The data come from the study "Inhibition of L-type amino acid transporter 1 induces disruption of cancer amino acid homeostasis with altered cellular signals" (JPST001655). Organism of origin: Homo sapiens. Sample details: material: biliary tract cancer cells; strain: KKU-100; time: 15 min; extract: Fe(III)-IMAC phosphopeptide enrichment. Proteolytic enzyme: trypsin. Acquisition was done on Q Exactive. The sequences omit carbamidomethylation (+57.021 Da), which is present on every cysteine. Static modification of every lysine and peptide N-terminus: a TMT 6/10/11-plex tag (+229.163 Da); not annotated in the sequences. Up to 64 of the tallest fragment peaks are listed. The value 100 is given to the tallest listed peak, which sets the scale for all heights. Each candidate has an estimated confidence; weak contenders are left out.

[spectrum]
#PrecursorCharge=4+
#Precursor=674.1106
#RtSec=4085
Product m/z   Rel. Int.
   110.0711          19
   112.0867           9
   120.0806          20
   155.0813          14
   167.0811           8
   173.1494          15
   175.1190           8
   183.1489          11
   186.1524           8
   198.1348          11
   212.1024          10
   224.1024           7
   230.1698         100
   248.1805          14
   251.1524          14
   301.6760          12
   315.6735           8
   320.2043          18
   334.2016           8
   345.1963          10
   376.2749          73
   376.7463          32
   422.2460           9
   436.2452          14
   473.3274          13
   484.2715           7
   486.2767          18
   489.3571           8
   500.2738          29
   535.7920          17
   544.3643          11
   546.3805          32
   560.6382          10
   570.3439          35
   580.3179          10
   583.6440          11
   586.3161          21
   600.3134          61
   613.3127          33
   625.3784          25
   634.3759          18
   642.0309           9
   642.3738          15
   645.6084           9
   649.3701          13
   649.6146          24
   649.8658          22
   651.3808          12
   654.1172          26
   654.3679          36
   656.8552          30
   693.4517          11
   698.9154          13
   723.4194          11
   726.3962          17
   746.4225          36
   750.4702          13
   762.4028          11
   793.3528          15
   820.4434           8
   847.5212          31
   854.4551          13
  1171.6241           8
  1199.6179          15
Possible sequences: {"DRELQQAELPNRS[Phospho]PGFGIK": "near certain"}
Molecular formula: C109[13C]8H192N31[15N]2O37P
Theoretical neutral mass: 2692.4104 Da
Explained intensity: 57%
Backbone bonds with an ion: 16 of 18
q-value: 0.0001
Organism: Homo sapiens
Measured neutral mass: 2692.413 Da
Peaks accounted for: imm R-NH3 at 112.09, imm F at 120.08, int(PG) at 155.08, int(PN) at 212.10, cleaved tag at 230.17, b2 2+ at 251.15, b3 2+ at 315.67, b1 at 345.20, y1 at 376.27, b5 2+ at 436.25, b2-NH3 at 484.27, y2 at 489.36, b6 2+ at 500.27, b7 2+ at 535.79, y3 at 546.38, b12 3+ at 560.64, b8 2+ at 600.31, b3-NH3 at 613.31, y10-H3PO4 2+ at 642.37, prec-H3PO4 4+ at 649.61, prec-H3PO4 4+ M+1 at 649.87, b9 2+ at 656.86, y4 at 693.45, y11-H3PO4 2+ at 698.92, b4-NH3 at 726.40, y5 at 750.47, b11 2+ at 762.40, y6 at 847.52, b5-NH3 at 854.46, a8 at 1171.62, b8 at 1199.62